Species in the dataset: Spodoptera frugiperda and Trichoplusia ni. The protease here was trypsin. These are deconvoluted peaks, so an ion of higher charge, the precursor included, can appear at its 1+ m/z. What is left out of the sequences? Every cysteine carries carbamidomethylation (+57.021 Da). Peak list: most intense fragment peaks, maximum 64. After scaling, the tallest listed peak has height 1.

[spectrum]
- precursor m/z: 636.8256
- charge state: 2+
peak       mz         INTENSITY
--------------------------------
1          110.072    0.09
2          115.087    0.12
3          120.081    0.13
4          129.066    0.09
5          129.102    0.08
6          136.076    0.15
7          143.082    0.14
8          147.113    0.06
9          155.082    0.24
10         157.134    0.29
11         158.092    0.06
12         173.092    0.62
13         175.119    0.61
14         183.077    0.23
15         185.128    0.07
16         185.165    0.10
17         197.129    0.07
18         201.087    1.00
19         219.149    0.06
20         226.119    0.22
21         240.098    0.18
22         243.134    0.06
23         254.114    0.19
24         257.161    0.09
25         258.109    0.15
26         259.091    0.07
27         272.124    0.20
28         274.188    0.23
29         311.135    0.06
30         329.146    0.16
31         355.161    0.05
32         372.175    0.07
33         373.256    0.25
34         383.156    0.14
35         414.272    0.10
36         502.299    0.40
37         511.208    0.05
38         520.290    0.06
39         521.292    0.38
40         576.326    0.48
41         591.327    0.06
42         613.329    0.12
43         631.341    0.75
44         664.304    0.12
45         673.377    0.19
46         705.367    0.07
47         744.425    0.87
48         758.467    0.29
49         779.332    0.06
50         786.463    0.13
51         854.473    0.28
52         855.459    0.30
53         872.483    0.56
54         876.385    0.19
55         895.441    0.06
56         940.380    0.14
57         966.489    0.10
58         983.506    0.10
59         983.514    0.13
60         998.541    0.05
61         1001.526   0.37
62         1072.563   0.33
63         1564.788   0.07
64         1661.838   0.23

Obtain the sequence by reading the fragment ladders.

The neutral mass of the precursor (m/z 636.8256, 2+) is 1271.637 Da.

The y series is read from the C-terminus and starts from water plus a proton (19.018):
y1 175.119: +156.101 = R
y2 274.188: +99.069 = V
y3 373.256: +99.068 = V
y4 502.299: +129.043 = E
y5 631.341: +129.042 = E
y6 744.425: +113.084 = L/I
y7 872.483: +128.058 = Q
y8 1001.526: +129.043 = E
y9 1072.563: +71.037 = A
Intact peptide (MH+) less the final y ion: 200.08 = maybe A + E; order not shown

b series, N-terminal end first, starting from the mass of a proton (1.007):
b2 201.087: +200.080 = maybe A + E; order not shown
b3 272.124: +71.037 = A

Putting the steps together: [200.080 Da]AEQLEEVVR. This is not a full sequence. Any L could be I.

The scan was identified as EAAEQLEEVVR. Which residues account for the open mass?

EA weighs 200.080, for the gap of 200.080.
Peptide mass: 1271.636 Da (calculated).

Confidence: 99%
Labelled peaks:
AA-CO internal	115.09
AA internal	143.08
y1-NH3	158.09
a2	173.09
y1	175.12
b2-H2O	183.08
b2	201.09
EQ-H2O internal	240.10
LE internal	243.13
b3-H2O	254.11
y2-NH3	257.16
EQ internal	258.11
EE internal	259.09
b3	272.12
y2	274.19
AEQ-H2O internal	311.14
AEQ internal	329.15
LEE internal	372.18
y3	373.26
b4-H2O	383.16
y4	502.30
y5-H2O	613.33
y5	631.34
y6	744.43
y7-H2O	854.47
y7-NH3	855.46
y7	872.48
y8-H2O	983.51
y8	1001.53
y9	1072.56